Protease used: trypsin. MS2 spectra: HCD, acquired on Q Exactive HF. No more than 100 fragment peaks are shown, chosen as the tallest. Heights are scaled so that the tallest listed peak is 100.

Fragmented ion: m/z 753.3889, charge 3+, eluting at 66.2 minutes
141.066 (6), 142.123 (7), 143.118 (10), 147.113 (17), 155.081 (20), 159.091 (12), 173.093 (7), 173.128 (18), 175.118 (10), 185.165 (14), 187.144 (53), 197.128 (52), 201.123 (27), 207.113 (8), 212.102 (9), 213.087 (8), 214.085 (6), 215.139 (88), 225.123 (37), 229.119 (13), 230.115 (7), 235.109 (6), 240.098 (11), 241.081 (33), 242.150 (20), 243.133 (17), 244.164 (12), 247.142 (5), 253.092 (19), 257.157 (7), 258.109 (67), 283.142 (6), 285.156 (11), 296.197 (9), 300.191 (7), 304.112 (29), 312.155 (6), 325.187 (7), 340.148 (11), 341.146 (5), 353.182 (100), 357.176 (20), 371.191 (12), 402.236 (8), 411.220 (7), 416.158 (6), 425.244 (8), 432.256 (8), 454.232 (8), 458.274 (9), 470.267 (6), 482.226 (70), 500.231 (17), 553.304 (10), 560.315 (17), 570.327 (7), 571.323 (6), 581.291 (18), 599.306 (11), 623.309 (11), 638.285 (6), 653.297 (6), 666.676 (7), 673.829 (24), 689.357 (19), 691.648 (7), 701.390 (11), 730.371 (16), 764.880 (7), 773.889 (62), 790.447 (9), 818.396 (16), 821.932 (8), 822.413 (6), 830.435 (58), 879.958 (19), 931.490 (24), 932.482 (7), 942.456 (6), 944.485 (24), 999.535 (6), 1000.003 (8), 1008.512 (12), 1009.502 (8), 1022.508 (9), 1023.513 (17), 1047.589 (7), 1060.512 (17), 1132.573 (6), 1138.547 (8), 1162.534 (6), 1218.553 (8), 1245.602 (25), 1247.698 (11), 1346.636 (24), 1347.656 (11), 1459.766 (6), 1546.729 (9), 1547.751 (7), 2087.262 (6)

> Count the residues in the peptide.
A total of 19 residues.

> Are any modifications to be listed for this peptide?
None to report.

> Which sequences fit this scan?
ELQEVISLTGQELEEQREK [99%]

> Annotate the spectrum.
353.182  b3-H2O
215.139  a2
482.226  b4-H2O
258.109  internal-QE
773.889  y13^2
830.435  y14^2
225.123  b2-H2O
201.123  internal-IS
1245.602  y10
931.490  y7
673.829  y11^2
944.485  y16^2
1346.636  y11
242.150  internal-LQ
357.176  internal-QEV
879.958  y15^2
689.357  y5
173.128  internal-IS-CO
581.291  b5-H2O
560.315  y4
500.231  b4
147.113  y1
1060.512  y8
243.133  b2
818.396  y6
730.371  y12^2
229.119  internal-EV
371.191  b3
1008.512  y17^2
623.309  y10^2
240.098  internal-QE-H2O
599.306  b5
432.256  y3
1000.003  y17-NH3^2
230.115  internal-QE-CO
764.880  y13-H2O^2
300.191  internal-VIS

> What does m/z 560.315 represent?
The peak at m/z 560.315 is y4: the last 4 residues (QREK), charge 1+.

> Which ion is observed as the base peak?
Assignment for m/z 353.182: b3-H2O, i.e. the first 3 residues (ELQ), charge 1+ after loss of water.

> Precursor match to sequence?
The calculated m/z comes out at 753.3885, for an error of +0.5 ppm.

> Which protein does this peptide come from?
Golgin A3 (GOLGA3, A0AAA9SFD3), residues 1053 to 1071.